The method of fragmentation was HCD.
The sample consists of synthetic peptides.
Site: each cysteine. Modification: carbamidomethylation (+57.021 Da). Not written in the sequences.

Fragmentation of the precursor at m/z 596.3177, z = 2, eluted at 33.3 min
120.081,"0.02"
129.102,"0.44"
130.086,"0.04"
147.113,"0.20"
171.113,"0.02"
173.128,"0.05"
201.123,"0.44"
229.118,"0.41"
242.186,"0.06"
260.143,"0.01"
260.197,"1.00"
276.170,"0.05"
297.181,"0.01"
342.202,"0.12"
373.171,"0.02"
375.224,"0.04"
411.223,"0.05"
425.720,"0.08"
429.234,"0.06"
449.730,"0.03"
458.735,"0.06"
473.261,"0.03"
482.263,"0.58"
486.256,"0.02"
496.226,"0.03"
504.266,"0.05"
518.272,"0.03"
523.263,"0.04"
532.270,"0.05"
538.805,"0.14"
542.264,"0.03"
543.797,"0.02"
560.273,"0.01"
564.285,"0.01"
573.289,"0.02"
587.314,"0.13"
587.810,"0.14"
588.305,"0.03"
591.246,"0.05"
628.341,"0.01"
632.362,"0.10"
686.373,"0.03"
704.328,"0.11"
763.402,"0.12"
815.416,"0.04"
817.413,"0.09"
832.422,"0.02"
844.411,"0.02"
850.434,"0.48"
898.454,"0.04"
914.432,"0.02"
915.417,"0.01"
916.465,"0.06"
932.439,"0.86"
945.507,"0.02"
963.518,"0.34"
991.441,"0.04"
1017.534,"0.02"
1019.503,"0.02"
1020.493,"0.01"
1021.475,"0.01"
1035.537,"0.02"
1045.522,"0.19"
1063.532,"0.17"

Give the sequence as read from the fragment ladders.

With a charge of 2+, the precursor at m/z 596.3177 amounts to 1190.621 Da as a neutral molecule.

y series, read from the C-terminus, starting from water plus a proton (19.018):
y1 147.113: +128.095 = K
y2 260.197: +113.084 = L/I
y3 375.224: +115.027 = D
y4 504.266: +129.042 = E
y5 632.362: +128.096 = K
y6 763.402: +131.040 = M
y7 850.434: +87.032 = S
y8 963.518: +113.084 = L/I
Step from the last y ion to MH+: 228.11 = a gap that could be D + L/I, or E + V, or M + P

b ladder, read from the N-terminal end, beginning with a proton (1.007):
b2 229.118: +228.111 = a gap that could be D + L/I, or E + V, or M + P
b3 342.202: +113.084 = L/I
b4 429.234: +87.032 = S
b5 560.273: +131.039 = M
b7 817.413: +257.140 = a gap that could be E + K, or R + T
b8 932.439: +115.026 = D
b9 1045.522: +113.083 = L/I
Remainder from the last b ion to MH+ minus water: 128.10 = K

So far the sequence reads <228.111>LSMKEDLK, with masses in place of the unread parts. Read L as L or I.

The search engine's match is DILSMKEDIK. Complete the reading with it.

228.111 Da is DI, whose residues add up to 228.111.
The peptide's calculated mass is 1190.622 Da.

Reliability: confident, 99%
Annotation: {"129.10": "y1-H2O+", "130.09": "y1-NH3+", "147.11": "y1+", "201.12": "a2+", "229.12": "b2+", "242.19": "y2-H2O+", "260.14": "int MK", "260.20": "y2+", "342.20": "b3+", "373.17": "int KED", "375.22": "y3+", "411.22": "b4-H2O+", "425.72": "y7++", "429.23": "b4+", "473.26": "y8-H2O++", "482.26": "y8++", "486.26": "y4-H2O+", "504.27": "y4+", "523.26": "b9++", "538.81": "y9++", "542.26": "b5-H2O+", "560.27": "b5+", "587.31": "prec-H2O++", "587.81": "prec-NH3++", "632.36": "y5+", "763.40": "y6+", "817.41": "b7+", "832.42": "y7-H2O+", "850.43": "y7+", "914.43": "b8-H2O+", "915.42": "b8-NH3+", "932.44": "b8+", "945.51": "y8-H2O+", "963.52": "y8+", "1017.53": "a9+", "1045.52": "b9+"}